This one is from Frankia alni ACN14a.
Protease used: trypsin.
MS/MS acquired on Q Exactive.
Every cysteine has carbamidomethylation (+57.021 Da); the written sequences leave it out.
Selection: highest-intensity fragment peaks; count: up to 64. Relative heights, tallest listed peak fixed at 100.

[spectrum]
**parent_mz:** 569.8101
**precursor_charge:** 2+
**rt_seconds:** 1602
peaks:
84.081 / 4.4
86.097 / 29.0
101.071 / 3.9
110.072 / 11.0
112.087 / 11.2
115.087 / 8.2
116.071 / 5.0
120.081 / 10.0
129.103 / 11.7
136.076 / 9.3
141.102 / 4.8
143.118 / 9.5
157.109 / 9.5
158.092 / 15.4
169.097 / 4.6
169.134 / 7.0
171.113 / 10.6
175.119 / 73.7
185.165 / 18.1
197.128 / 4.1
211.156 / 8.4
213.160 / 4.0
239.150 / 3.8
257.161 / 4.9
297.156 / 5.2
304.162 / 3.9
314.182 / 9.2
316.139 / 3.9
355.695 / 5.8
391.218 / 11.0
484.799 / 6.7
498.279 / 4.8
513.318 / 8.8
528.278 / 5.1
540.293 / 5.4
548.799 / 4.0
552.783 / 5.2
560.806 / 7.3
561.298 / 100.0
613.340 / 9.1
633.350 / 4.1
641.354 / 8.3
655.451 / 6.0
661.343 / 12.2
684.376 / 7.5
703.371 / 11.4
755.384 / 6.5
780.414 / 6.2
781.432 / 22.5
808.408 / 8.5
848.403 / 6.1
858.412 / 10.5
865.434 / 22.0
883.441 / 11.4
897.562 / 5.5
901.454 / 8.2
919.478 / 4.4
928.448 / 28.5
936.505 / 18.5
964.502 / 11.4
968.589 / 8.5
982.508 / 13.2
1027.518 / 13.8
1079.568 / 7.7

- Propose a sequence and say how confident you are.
  - RVQNYFGVR (confidence 99%)

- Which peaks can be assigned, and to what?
  101.071 immonium Q, 112.087 immonium R-NH3, 120.081 immonium F, 136.076 immonium Y, 157.109 y1-H2O, 158.092 y1-NH3, 175.119 y1, 239.150 b2-NH3, 257.161 y2-NH3, 314.182 y3-NH3, 498.279 b4, 560.806 parent-H2O^2, 561.298 parent-NH3^2, 633.350 a5, 661.343 b5, 755.384 y6, 780.414 a6, 808.408 b6, 848.403 b7-NH3, 865.434 b7, 883.441 y7, 936.505 a8, 964.502 b8, 982.508 y8

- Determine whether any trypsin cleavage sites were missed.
  missed=1; after R1.

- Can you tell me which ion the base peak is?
  Ion parent-NH3^2 is the peak at m/z 561.298: the whole peptide after loss of ammonia.